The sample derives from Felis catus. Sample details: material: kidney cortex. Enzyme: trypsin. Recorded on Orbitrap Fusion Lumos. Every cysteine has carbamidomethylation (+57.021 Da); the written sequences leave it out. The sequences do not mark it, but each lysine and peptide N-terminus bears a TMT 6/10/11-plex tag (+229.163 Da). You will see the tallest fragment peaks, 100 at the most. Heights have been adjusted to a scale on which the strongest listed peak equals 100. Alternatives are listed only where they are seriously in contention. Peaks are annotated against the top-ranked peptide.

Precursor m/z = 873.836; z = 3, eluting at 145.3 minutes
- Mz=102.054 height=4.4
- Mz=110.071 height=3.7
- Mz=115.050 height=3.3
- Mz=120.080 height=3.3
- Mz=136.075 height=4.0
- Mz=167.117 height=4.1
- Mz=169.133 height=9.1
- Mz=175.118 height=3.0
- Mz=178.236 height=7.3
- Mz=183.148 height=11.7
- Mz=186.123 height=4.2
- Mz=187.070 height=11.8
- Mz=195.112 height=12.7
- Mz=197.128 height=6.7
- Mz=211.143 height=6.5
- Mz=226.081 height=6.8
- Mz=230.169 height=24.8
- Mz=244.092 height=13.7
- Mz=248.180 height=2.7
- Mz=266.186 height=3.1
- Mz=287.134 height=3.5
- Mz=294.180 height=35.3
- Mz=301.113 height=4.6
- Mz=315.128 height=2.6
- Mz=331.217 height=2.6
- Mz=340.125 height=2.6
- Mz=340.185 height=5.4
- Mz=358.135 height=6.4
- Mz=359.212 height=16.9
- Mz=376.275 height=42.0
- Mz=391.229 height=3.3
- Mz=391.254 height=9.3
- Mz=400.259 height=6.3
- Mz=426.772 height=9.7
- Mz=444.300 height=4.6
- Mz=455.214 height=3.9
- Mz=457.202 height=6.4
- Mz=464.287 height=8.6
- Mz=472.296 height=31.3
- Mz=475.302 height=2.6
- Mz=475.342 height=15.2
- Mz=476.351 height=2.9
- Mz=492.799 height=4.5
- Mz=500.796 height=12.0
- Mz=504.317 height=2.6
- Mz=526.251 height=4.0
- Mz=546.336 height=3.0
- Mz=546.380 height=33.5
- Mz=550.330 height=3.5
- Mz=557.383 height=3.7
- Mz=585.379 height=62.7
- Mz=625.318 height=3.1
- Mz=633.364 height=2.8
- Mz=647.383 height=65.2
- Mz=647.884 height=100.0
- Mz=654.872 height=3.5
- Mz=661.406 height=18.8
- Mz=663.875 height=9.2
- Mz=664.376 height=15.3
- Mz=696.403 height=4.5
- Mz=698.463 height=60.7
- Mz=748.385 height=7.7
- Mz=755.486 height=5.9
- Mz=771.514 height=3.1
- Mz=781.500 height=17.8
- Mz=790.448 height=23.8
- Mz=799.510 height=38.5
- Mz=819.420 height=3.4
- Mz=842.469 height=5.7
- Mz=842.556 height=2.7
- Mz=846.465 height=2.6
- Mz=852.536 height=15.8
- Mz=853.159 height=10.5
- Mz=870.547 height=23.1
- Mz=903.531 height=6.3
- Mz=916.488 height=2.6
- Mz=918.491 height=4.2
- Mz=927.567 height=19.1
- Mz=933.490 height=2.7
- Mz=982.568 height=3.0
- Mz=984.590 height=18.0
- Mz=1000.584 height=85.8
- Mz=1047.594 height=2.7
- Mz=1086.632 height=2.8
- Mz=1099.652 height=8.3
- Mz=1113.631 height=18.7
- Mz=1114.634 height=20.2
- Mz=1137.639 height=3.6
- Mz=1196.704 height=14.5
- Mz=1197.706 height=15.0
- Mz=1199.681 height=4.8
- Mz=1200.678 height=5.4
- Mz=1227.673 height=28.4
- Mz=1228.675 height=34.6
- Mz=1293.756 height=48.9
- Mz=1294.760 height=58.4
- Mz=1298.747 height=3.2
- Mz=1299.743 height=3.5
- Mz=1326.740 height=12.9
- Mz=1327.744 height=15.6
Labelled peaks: y1 +K 376.275, y2 +V 475.342, y3 +A 546.380, y4 +D 661.406, y5 +E 790.448, y6 +I 903.531, y7 +P 1000.584, y7^2+ 500.796, y8 +V 1099.652, y8^2+ 550.330, y9 +P 1196.704, y10 +P 1293.756, y10^2+ 647.383, b1 +E 359.212, b2 +I 472.296, b3 +I 585.379, b4 +I 698.463, b5 +T 799.510, b6 +A 870.547, b7 +G 927.567, b8 +G 984.590, b9 +E 1113.631, b10 +N 1227.673, b11 +V 1326.740, y7-H2O 982.568, b5-H2O 781.500, b6-H2O 852.536, a1 331.217, a2 444.300, a3 557.383, a5 771.514, a6 842.556, a10 1199.681, a11 1298.747, int(GG) 115.050, int(PP-CO) 167.117, int(VP-CO) 169.133, int(PI-CO) 183.148, int(GE) 187.070, int(PP) 195.112, int(VP) 197.128, int(PI) 211.143, int(EN-H2O) 226.081, int(EN) 244.092, int(TAGG) 287.134, int(VPP) 294.180, int(GEN) 301.113, int(AGGE) 315.128, int(PIE) 340.185, int(GGEN) 358.135, int(PIED) 455.214, int(PPVPI) 504.317, int(PIEDA) 526.251, int(PIEDAV) 625.318, imm E 102.054, whole tag 230.169, y10^2+ isotope 647.884, b9 isotope 1114.634, y9 isotope 1197.706, a10 isotope 1200.678, b10 isotope 1228.675, y10 isotope 1294.760, a11 isotope 1299.743, b11 isotope 1327.744
Call: EIIITAGGENVPPVPIEDAVK
Estimated confidence: 0.99
Modifications: only the fixed ones | Calculated mass: 2618.4937 Da | Matched intensity: 87% | Source protein: Long-chain-fatty-acid--CoA ligase ACSBG1 (ACSBG1, A0ABI7Z3X1) | Protein positions: 636-656 | Protein's organism: Felis catus | Order not shown by the fragments: none